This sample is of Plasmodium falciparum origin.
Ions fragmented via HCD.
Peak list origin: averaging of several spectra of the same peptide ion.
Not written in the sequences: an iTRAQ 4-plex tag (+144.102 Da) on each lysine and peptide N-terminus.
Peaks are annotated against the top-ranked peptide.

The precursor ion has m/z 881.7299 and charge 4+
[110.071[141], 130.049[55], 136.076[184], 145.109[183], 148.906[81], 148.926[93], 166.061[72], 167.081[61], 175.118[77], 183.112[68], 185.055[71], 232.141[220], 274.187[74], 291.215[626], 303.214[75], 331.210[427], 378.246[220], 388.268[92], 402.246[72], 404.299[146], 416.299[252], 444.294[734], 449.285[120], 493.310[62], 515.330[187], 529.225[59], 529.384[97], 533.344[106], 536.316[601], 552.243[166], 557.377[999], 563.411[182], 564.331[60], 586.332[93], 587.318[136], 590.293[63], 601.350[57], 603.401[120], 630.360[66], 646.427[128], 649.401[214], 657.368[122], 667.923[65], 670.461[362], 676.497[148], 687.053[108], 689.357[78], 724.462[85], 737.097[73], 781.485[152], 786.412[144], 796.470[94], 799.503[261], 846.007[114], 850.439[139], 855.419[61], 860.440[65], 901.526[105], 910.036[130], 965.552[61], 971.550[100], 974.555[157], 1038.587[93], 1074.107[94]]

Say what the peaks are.
291.215: y1 +K
563.411: y2 +K
676.497: y3 +L
603.401: y6++ +KQE
667.923: y7++ +E
724.462: y8++ +L
781.485: y9++ +N
846.007: y10++ +E
910.036: y11++ +Q
974.555: y12++ +E
1038.587: y13++ +Q
1074.107: y14++ +A
232.141: b1 +S
331.210: b2 +V
444.294: b3 +I
557.377: b4 +L
670.461: b5 +L
799.503: b6 +E
971.550: b8 +GD
274.187: y1-NH3
901.526: y11-NH3++
965.552: y12-H2O++
303.214: a2
416.299: a3
529.384: a4
402.246: EK internal
515.330: LEK internal
136.076: immonium Y
145.109: cleaved tag

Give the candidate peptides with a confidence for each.
SVILLEGDENYAQEQENLEKQELKK (very strong)

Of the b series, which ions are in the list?
b1, b2, b3, b4, b5, b6 and b8.

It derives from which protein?
Falcilysin (FLN, Q76NL8), residues 580 to 604.

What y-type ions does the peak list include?
y1, y2, y3, y6, y7, y8, y9, y10, y11, y12, y13 and y14.